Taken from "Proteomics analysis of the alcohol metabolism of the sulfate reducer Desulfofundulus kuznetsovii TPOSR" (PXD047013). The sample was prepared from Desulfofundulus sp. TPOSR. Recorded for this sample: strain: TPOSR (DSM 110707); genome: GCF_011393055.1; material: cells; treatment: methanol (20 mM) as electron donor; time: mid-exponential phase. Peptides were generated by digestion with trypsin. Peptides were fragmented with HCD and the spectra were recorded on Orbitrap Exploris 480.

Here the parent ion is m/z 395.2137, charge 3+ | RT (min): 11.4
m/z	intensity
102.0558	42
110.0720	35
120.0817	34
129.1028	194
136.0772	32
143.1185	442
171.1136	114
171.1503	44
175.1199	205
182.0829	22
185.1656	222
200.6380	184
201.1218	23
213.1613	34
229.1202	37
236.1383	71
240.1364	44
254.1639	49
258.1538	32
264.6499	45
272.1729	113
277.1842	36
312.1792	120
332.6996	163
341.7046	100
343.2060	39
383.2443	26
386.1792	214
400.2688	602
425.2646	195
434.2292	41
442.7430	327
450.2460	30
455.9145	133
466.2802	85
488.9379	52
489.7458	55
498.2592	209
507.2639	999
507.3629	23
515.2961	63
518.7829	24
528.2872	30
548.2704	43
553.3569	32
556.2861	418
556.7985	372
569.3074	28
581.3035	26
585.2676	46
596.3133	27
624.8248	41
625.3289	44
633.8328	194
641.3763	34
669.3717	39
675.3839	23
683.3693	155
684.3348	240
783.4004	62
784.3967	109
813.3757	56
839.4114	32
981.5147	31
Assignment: AVEFRDKYR [0.99]
PTMs: none
Chemical formula: C53H82N16O15
Calculated monoisotopic mass: 1182.6146 Da
Precursor error: +4.0 ppm
Explained intensity: 38%
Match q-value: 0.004
Precursor neutral mass: 1182.619 Da
Residues whose order the peaks leave open: F4-R5, K7-Y8
Annotated peaks:
102.0558	42	immonium E
110.0720	35	?
120.0817	34	immonium F
129.1028	194	?
136.0772	32	immonium Y
143.1185	442	a2
171.1136	114	b2
171.1503	44	?
175.1199	205	y1
182.0829	22	?
185.1656	222	?
200.6380	184	?
201.1218	23	?
213.1613	34	?
229.1202	37	?
236.1383	71	?
240.1364	44	?
254.1639	49	?
258.1538	32	?
264.6499	45	?
272.1729	113	?
277.1842	36	?
312.1792	120	?
332.6996	163	?
341.7046	100	?
343.2060	39	?
383.2443	26	?
386.1792	214	?
400.2688	602	?
425.2646	195	?
434.2292	41	y6-NH3 2+
442.7430	327	y6 2+
450.2460	30	?
455.9145	133	?
466.2802	85	y3
488.9379	52	?
489.7458	55	?
498.2592	209	y7-H2O 2+
507.2639	999	y7 2+
507.3629	23	?
515.2961	63	?
518.7829	24	?
528.2872	30	?
548.2704	43	?
553.3569	32	?
556.2861	418	?
556.7985	372	y8 2+
569.3074	28	?
581.3035	26	y4
585.2676	46	?
596.3133	27	?
624.8248	41	?
625.3289	44	?
633.8328	194	?
641.3763	34	?
669.3717	39	?
675.3839	23	?
683.3693	155	?
684.3348	240	?
783.4004	62	?
784.3967	109	?
813.3757	56	?
839.4114	32	?
981.5147	31	?
Probable co-eluting peptide: GRGDLGLDPRK, 3+, precursor 395.22. Ions: 386.1792: b4 | 400.2688: y3 | 515.2961: y4 | 556.2861: b6 | 669.3717: b7 | 784.3967: b8